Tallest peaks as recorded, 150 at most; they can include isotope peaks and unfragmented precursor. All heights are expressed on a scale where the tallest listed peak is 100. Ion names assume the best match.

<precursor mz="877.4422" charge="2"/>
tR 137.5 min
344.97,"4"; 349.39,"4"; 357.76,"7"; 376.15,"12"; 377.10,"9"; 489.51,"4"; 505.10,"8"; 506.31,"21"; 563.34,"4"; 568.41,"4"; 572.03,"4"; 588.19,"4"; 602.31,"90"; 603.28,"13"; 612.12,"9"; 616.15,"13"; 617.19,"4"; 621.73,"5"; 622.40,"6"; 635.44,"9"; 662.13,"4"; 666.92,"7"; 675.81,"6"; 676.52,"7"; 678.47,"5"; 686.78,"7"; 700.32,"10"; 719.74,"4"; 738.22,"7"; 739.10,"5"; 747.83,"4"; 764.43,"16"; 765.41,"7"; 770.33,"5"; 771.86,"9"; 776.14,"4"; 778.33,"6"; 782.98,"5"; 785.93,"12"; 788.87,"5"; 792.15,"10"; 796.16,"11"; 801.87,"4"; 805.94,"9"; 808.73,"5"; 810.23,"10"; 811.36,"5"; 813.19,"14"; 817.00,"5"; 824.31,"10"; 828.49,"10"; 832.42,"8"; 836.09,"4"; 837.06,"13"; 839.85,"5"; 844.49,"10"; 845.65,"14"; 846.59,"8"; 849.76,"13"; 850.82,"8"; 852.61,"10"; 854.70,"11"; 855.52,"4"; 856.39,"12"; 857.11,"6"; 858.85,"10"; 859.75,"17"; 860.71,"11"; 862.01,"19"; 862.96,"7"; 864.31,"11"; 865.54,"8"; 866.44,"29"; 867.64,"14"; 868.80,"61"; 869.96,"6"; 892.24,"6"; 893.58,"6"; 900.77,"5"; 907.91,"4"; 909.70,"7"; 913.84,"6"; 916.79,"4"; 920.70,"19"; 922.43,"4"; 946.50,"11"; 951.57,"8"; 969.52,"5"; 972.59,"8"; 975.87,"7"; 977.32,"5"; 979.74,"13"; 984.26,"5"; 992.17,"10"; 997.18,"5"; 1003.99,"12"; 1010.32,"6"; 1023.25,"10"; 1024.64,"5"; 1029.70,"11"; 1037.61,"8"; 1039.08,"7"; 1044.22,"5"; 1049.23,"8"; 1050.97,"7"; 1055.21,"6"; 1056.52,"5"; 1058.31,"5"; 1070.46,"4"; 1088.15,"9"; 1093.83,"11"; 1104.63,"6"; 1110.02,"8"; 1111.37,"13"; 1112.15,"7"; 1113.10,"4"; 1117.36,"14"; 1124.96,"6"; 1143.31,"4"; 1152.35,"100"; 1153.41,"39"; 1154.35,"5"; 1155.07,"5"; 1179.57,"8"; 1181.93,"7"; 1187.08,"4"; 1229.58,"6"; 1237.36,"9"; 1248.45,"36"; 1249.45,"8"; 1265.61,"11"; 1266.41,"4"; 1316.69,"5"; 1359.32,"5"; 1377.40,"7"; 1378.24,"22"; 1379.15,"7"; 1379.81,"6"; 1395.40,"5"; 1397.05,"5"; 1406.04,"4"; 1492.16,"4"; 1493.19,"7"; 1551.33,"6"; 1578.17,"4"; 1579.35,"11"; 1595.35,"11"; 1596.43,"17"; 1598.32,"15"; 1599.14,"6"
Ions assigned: [(376.15, "y3 +NSR"), (602.31, "y5 +LL"), (1248.45, "y11"), (506.31, "b2 +(+229.16)-FE"), (563.34, "b3 +G"), (764.43, "b5 +SN"), (1152.35, "b8 +LC(+57.02)D"), (1265.61, "b9 +L"), (700.32, "y6-NH3"), (868.80, "precursor-H2O++"), (603.28, "y5 iso1"), (765.41, "b5 iso1"), (1153.41, "b8 iso1"), (1249.45, "y11 iso1"), (1266.41, "b9 iso1")]
Top candidate: (+229.16)-FEGSNLC(+57.02)DLLNSR
Probability correct: 0.99
Mods: a TMT 6/10/11-plex tag on the N-terminus and carbamidomethylation on C7
Molecular formula: C71[13C]4H121N20[15N]O25S
Calculated mass: 1752.8668 Da
Precursor mass error: +1.8 ppm
Bond coverage: 6 of 12
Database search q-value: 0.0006
Source protein: Cullin-9 (Cul9, Q80TT8)
Protein positions: 558-570
Taxon: Mus musculus
Order taken from the database: F1-E2, S4-N5, L6-D8, N11-R13

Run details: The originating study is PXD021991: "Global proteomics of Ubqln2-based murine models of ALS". Species in the dataset: Homo sapiens and Mus musculus. Sample details: material: hippocampus; tmt channels: Ubqln2 knockout and wild type littermates mixed; method: TMT10-plex SPS-MS3, Orbitrap Fusion; fraction: 11. Peptides were generated by digestion with trypsin. The fragments were produced by CID. The fragment scans are low resolution (about ±0.5 m/z).